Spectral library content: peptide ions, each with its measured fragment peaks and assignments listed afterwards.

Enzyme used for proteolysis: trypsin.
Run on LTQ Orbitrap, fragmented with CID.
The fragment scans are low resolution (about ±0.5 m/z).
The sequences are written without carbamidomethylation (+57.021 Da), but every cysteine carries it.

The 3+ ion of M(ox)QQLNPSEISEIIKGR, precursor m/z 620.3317
	199.29;4
	232.46;4
	258.70;5
	275.63;10
	293.79;6
	295.27;4
	338.10;7
	360.10;8 = y3
	386.07;4 = b3-H2O
	399.35;5
	404.35;5
	423.32;5
	463.23;8
	472.30;6
	497.10;11
	515.50;5
	516.83;15
	517.43;4
	520.57;12
	522.76;47 = y9++
	528.59;11
	530.44;4
	552.64;10
	554.91;6
	561.85;5
	563.66;7
	566.88;16
	574.52;9
	584.26;5
	590.09;8
	592.17;6
	593.23;20
	597.18;4
	598.89;70
	601.74;43
	602.93;39
	605.60;9
	608.61;81
	610.88;21
	611.81;7
	631.13;18 = b5
	637.78;5
	649.20;6
	670.77;6
	671.68;40 = y12++
	672.31;13
	678.04;7
	728.30;100 = b6 or y13++
	783.90;26
	792.43;57 = y14++
	793.27;13
	802.41;11 = y7
	838.60;17
	844.44;6
	847.11;5
	848.07;10
	848.76;14
	856.91;11 = y15++
	877.33;10
	901.14;6
	915.31;5 = y8
	927.71;8
	944.13;10 = b8
	1006.37;7
Posterior probability: 99%